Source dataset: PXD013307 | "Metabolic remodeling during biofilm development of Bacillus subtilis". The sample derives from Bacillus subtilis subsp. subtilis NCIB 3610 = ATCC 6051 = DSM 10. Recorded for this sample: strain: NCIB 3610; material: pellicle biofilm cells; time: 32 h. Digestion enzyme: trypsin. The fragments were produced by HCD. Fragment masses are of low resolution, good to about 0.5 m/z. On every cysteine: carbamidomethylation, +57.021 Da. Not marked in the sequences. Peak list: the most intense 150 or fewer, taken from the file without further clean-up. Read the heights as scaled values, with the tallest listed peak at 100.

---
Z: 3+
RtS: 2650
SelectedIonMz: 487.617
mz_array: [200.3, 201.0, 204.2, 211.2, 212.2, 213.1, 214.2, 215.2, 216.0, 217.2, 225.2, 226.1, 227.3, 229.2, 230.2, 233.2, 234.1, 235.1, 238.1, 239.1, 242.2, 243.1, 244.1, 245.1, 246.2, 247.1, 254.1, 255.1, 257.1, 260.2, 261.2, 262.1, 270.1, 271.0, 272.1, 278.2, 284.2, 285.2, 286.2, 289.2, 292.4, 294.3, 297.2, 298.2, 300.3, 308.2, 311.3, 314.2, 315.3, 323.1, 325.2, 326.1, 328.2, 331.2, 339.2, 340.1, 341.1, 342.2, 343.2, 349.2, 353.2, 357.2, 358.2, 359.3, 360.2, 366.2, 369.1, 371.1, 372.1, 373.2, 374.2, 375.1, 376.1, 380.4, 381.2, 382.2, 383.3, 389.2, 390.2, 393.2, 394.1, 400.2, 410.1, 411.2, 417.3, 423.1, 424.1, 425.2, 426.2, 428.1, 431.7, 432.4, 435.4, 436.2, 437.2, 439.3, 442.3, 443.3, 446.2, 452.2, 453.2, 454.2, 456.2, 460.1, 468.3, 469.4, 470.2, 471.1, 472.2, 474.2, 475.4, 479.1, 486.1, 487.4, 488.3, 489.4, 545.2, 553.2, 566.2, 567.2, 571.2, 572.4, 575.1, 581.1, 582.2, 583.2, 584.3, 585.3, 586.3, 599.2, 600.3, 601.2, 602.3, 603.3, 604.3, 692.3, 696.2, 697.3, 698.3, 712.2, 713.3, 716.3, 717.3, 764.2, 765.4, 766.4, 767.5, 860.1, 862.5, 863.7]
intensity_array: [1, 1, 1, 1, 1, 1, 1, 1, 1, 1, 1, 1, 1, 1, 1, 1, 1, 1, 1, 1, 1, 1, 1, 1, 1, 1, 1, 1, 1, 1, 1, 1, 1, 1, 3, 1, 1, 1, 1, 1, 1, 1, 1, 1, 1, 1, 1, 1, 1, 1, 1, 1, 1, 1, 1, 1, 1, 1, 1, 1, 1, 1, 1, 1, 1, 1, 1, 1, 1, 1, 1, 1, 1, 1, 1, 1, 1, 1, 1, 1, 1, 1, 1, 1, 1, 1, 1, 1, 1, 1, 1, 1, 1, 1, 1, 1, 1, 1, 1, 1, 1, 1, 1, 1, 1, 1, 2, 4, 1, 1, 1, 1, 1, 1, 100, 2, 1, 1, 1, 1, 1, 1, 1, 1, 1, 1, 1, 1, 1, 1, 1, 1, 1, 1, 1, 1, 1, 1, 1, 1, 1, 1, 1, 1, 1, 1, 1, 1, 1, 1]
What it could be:
- KIDLEPYQTLLK, 0.99
Molecular formula: C68H113N15O20
Monoisotopic mass: 1459.8286 Da
Measured neutral mass: 1459.829 Da
Residues the ladder does not order: K1-D3, L11-K12
Fragment ions:
470.2: b4
599.2: b5
862.5: y7
602.3: y5
453.2: b4-NH3
431.7: y7 2+
474.2: y4
765.4: y6
600.3: b5 isotope
585.3: y5-NH3
260.2: y2
357.2: b3
766.4: y6 isotope
696.2: b6
584.3: y5-H2O
545.2: b9 2+
475.4: y4 isotope
373.2: y3
697.3: b6 isotope